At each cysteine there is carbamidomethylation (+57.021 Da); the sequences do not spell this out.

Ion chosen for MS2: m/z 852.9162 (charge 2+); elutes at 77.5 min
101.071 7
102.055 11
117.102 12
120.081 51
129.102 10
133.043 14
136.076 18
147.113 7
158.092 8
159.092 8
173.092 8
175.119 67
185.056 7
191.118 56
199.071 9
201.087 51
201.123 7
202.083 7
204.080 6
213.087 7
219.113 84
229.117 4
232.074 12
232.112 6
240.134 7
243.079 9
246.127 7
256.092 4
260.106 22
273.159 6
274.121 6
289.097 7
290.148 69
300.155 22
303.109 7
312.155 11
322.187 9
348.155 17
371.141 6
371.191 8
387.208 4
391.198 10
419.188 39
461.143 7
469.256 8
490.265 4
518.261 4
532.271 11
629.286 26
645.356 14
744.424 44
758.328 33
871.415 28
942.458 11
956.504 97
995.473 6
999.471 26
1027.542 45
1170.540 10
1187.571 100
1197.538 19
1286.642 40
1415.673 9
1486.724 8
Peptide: AFAEVCAPDVLIEDR
How sure: 99%
PTMs: only the fixed ones; Calculated monoisotopic mass: 1703.8189 Da; Precursor error: -0.6 ppm; Bonds covered: 12 of 14; Observed mass: 1703.818 Da; Residues whose order the peaks leave open: A1-F2, P8-D9
Interpreted peaks: imm. E 102.055 | imm. F 120.081 | imm. C(cam) 133.043 | y1-NH3 158.092 | int. AE-CO 173.092 | y1 175.119 | a2 191.118 | int. AE 201.087 | int. EV-CO 201.123 | int. CA-CO 204.080 | int. PD 213.087 | b2 219.113 | int. EV 229.117 | int. CA 232.074 | int. VC-CO 232.112 | int. VC 260.106 | b3 290.148 | int. AEV 300.155 | int. PDV 312.155 | int. FAE 348.155 | a4 391.198 | b4 419.188 | a5 490.265 | b5 518.261 | y4 532.271 | y5 645.356 | y6 744.424 | y8 956.504 | y9 1027.542 | y10-NH3 1170.540 | y10 1187.571 | b12 1286.642 | b13 1415.673 | y13 1486.724

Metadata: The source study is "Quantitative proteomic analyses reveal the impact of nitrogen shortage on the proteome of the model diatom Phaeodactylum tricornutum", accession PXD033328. Sample from Phaeodactylum tricornutum. Protein cleavage by trypsin. Run on Q Exactive HF, fragmented with HCD.